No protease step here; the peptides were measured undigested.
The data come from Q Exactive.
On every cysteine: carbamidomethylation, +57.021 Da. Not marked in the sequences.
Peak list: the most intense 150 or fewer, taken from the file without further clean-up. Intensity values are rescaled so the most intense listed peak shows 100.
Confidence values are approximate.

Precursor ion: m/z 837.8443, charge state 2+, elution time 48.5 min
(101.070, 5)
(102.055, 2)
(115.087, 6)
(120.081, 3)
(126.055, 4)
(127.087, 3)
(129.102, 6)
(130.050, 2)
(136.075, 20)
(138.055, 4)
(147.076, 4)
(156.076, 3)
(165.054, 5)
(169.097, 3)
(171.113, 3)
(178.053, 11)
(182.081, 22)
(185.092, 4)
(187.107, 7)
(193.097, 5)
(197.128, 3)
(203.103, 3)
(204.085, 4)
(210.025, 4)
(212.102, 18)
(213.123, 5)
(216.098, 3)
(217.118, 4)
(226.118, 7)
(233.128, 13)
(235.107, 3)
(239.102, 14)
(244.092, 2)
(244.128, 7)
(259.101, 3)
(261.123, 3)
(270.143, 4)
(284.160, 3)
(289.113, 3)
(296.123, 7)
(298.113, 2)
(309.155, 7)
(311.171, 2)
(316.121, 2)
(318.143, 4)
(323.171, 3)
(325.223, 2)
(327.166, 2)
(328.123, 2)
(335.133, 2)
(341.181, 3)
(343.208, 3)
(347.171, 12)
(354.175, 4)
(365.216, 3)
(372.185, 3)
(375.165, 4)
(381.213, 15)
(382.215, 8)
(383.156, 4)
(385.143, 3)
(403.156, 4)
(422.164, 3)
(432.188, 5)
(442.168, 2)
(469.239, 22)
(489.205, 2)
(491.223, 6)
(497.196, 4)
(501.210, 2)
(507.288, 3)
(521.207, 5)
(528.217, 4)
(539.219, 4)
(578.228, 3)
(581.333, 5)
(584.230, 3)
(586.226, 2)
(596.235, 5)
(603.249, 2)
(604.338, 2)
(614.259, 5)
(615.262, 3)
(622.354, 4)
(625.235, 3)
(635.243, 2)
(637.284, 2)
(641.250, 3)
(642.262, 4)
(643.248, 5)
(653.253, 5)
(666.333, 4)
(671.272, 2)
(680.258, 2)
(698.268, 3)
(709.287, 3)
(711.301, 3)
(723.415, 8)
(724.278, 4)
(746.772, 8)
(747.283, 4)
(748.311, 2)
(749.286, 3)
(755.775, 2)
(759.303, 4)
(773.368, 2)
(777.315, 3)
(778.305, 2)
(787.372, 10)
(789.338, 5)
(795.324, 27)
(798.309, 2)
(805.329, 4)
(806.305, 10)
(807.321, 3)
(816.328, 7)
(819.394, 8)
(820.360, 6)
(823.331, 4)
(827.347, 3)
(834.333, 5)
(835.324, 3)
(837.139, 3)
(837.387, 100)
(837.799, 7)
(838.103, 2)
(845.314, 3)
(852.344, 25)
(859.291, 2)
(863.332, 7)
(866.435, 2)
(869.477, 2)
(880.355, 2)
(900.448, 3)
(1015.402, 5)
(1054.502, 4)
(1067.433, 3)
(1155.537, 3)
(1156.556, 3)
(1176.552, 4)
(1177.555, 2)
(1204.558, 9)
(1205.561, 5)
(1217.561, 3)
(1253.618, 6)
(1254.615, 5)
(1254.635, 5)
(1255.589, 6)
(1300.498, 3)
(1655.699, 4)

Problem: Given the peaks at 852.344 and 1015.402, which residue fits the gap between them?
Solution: The step is 163.058; tyrosine (Y) has residue mass 163.063 and matches it.

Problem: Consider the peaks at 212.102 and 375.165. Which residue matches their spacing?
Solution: The two peaks differ by 163.063; this matches tyrosine (Y), residue mass 163.063.

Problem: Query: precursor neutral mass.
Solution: 1673.674 Da, obtained as 2 × (m/z − 1.00728).

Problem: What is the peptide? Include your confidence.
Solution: GGPYGGGNYGPGGSGGSGGY, probability 99%

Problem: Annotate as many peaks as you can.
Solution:
ion	m/z
Y immonium	136.08
y1	182.08
b3	212.10
y2	239.10
int. GGSG	259.10
int. SGGS	289.11
y3	296.12
int. GPY	318.14
int. GNY	335.13
a4	347.17
b4	375.17
y4	383.16
y5-H2O	422.16
b5	432.19
b6	489.21
y6	497.20
b7-H2O	528.22
y7	584.23
y8	641.25
b8-H2O	642.26
b8-NH3	643.25
y9-H2O	680.26
y9	698.27
y10-H2O	777.32
y10	795.32
b9-H2O	805.33
b9-NH3	806.31
b9	823.33
y11-H2O	834.33
y11	852.34
b10-NH3	863.33
b10	880.36
y12	1015.40

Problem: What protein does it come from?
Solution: Heterogeneous nuclear ribonucleoproteins A2/B1 (Hnrnpa2b1, O88569), residues 328 to 347.

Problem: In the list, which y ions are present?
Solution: y1, y2, y3, y4, y6, y7, y8, y9, y10, y11 and y12.